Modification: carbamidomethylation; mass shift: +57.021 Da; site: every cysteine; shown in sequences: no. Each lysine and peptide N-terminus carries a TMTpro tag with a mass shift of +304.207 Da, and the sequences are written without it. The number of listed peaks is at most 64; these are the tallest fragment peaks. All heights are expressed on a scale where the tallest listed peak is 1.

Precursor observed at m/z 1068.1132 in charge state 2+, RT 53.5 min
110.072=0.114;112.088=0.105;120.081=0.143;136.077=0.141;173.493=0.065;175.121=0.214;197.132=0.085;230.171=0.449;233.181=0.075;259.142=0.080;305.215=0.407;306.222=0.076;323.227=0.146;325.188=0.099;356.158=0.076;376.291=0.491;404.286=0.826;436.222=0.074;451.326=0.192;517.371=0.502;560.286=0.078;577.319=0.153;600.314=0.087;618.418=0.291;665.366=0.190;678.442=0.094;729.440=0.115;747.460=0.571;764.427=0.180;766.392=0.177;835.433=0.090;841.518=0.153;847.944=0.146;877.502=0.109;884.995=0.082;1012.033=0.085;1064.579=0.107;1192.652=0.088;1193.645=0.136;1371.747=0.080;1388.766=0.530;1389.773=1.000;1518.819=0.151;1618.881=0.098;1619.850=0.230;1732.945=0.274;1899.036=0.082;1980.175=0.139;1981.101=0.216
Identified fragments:
mz,ion
112.088,Imm-R-NH3
175.121,y_1
197.132,internal PV
259.142,y_2-NH3
305.215,whole tag
325.188,internal PVQ
376.291,a_1
404.286,b_1
517.371,b_2
560.286,y_5-NH3
577.319,y_5
618.418,b_3
747.460,b_4
1064.579,y_10
1192.652,y_11
1371.747,y_13-NH3
1388.766,y_13
1618.881,y_15
Candidates:
- VLTEPVQSTSLVGMLTR - 99%
PTMs: only the fixed ones
Molecular formula: C87[13C]7H164N22[15N]2O29S
Monoisotopic mass: 2134.1992 Da
Bonds covered: 8 of 16
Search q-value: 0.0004
Protein match: Protein phosphatase 1 regulatory subunit 21 (Ppp1r21, Q3TDD9)
Position in protein: 635-651
Species: Mus musculus
Neutral mass: 2134.212 Da
Stretches of unproven order: P5-V6, S8-V12, G13-T16

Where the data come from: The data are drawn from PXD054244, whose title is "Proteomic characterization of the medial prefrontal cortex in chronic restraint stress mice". Sample source (organism): Mus musculus. Conditions of this sample: material: medial prefrontal cortex. Cleavage enzyme: trypsin. MS instrument: Orbitrap Fusion Lumos.